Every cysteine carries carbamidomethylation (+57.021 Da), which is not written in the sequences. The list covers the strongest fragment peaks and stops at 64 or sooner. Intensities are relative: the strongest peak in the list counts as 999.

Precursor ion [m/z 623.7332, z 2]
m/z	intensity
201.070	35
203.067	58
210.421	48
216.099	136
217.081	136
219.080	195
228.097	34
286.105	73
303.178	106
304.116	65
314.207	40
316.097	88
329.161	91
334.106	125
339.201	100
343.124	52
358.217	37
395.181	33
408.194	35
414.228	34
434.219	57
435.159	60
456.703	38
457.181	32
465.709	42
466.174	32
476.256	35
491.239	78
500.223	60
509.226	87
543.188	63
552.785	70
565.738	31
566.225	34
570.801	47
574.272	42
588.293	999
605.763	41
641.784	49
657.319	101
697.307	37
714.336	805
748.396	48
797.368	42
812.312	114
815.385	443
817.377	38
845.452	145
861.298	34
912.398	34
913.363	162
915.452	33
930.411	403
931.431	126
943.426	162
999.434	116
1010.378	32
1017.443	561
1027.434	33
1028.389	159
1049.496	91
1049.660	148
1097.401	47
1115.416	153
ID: MSDTGS[+79.9663]PGMQR
Estimated confidence: 99%
Error: -0.1 ppm
Backbone bonds with an ion: 8 of 10
Protein's organism: Homo sapiens
Assigned peaks: 201.07 (b2-H2O); 203.07 (internal-SD); 217.08 (internal-DT); 219.08 (b2); 286.11 (internal-SDT-H2O); 303.18 (y2); 304.12 (internal-SDT); 316.10 (b3-H2O); 329.16 (y6-H3PO4++); 334.11 (b3); 408.19 (y8-H3PO4++); 434.22 (y3); 435.16 (b4); 457.18 (y8++); 465.71 (y9-H3PO4++); 491.24 (y4); 509.23 (y10-H3PO4++); 588.29 (y5); 657.32 (y6-H3PO4); 714.34 (y7-H3PO4); 812.31 (y7); 815.39 (y8-H3PO4); 913.36 (y8); 930.41 (y9-H3PO4); 1010.38 (y9-H2O); 1017.44 (y10-H3PO4); 1028.39 (y9); 1097.40 (y10-H2O); 1115.42 (y10)

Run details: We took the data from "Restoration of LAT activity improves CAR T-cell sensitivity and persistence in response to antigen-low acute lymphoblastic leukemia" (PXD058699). The sample was taken from Homo sapiens. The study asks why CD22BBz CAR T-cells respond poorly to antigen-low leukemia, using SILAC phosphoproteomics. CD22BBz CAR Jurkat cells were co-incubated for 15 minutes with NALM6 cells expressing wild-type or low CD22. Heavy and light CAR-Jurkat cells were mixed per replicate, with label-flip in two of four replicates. Protein cleavage by trypsin. The instrument in this experiment was Q Exactive HF-X. Where isotope peaks gave a fragment's charge, it was converted to its singly charged m/z.